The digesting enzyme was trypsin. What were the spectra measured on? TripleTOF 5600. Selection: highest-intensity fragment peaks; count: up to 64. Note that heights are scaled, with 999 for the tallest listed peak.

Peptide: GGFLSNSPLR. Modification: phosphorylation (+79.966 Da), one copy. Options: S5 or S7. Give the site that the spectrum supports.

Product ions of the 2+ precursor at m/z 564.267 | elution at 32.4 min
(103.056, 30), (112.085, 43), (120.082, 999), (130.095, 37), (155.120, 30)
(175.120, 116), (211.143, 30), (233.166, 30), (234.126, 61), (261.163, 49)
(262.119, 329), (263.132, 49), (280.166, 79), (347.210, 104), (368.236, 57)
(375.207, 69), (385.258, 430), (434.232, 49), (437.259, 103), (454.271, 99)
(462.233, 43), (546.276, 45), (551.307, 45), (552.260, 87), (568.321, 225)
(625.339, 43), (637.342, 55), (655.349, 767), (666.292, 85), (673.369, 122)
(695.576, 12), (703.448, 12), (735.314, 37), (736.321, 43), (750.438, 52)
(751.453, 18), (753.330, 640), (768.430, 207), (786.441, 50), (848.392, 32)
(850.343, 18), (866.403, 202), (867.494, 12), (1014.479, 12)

The modification sits at S7, so the peptide is GGFLSNS(+79.97)PLR. The modification must be on S7, not on S5, to fit b5 at 462.233, y4 at 552.260 and y5 at 666.292.

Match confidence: almost certain
Ion assignments: 120.082 immonium F | 655.349 y6-H3PO4 | 753.330 y6 | 385.258 y3 | 262.119 b3 | 568.321 y5-H3PO4 | 768.430 y7-H3PO4 | 866.403 y7 | 175.120 y1 | 347.210 a4 | 454.271 y4-H3PO4 | 552.260 y4 | 666.292 y5 | 375.207 b4 | 234.126 a3 | 368.236 y3-NH3 | 462.233 b5 | 735.314 y6-H2O | 848.392 y7-H2O | 211.143 int PL